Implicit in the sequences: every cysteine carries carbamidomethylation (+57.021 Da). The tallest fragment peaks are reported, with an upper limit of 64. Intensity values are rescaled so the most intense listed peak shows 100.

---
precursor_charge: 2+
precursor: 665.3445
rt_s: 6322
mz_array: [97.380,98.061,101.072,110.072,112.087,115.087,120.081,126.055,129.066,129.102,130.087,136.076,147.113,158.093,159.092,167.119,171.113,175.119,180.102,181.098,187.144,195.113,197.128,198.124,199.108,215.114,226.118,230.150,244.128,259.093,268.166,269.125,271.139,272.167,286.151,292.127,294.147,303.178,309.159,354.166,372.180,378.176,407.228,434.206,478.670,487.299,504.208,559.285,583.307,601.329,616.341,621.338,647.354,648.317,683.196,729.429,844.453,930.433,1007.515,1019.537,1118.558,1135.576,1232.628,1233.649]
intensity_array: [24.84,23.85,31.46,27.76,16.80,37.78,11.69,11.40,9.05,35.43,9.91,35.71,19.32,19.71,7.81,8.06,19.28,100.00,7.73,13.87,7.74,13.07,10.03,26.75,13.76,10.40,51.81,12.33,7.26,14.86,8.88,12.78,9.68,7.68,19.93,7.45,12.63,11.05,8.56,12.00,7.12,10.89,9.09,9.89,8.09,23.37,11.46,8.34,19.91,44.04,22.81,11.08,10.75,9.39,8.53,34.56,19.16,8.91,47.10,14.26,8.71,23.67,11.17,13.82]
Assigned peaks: 175.119 y1, 303.178 y2, 487.299 y4, 616.341 y5, 729.429 y6, 844.453 y7, 1007.515 y8, 1135.576 y9, 1232.628 y10, 195.113 b2, 158.093 y1-NH3, 286.151 y2-NH3, 1118.558 y9-NH3, 559.285 y9-H2O++, 167.119 a2, 504.208 int(PQYD), 101.072 Imm-Q, 112.087 Imm-R-NH3, 136.076 Imm-Y
Interpretation: PPQYDIEAIQR
Reliability: 99%
PTMs: none; Molecular formula: C59H92N16O19; Theoretical neutral mass: 1328.6725 Da; Cleavages seen: 9 of 10; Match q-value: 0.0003; Protein match: AAA+ ATPase domain-containing protein (CHLRE_16g685450v5, A0A2K3CUR8); Taxon: Chlamydomonas reinhardtii

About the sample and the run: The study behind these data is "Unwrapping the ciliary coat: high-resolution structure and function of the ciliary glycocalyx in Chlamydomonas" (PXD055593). In terms of species, the sample is from Chlamydomonas reinhardtii. Experimental condition: strain: M32; genotype: wild type; material: isolated cilia. Digestion enzyme: trypsin. Instrument: Q Exactive HF (fragmentation by HCD).